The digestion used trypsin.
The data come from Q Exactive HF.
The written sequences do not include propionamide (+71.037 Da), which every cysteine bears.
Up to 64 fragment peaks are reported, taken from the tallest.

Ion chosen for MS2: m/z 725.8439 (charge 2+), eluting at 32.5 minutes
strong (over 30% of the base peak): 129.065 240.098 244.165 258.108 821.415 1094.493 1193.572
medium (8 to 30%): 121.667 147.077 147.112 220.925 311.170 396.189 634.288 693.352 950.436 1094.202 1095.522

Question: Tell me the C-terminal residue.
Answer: Lysine, i.e. K.

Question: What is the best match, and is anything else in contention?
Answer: EQVGSEQTNSFPK, confident

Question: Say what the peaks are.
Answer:
147.112	y1
240.098	b2-H2O
244.165	y2
258.108	b2
396.189	b4-H2O
693.352	y6
821.415	y7
1094.493	y10
1193.572	y11